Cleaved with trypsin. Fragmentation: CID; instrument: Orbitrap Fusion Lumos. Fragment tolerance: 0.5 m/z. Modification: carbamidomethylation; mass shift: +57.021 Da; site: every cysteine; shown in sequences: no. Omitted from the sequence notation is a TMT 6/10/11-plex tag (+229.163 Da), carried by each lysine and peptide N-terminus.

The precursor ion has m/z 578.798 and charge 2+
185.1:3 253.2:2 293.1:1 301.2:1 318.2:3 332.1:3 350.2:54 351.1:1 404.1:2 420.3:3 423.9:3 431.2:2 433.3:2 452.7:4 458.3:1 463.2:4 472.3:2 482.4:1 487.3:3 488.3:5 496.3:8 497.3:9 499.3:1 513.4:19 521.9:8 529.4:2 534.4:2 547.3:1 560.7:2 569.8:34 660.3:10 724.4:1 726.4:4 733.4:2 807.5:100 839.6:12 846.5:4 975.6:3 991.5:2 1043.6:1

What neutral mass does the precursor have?
Mass (neutral) 1155.581 Da, computed as (m/z − 1.00728) × 2.

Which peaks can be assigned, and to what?
* 350.2 = y3
* 497.3 = y4
* 547.3 = b3
* 660.3 = b4
* 807.5 = b5
* 991.5 = b7
* 332.1 = y3-H2O
* 569.8 = precursor-H2O++
* 351.1 = y3 isotope

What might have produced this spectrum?
DAMLFPSF
Confidence in the match: 99%
Other candidates: none

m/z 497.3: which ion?
Peak m/z 497.3 -> y4: the last 4 residues (FPSF), charge 1+.

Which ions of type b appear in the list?
b3, b4, b5 and b7.

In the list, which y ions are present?
y3 and y4.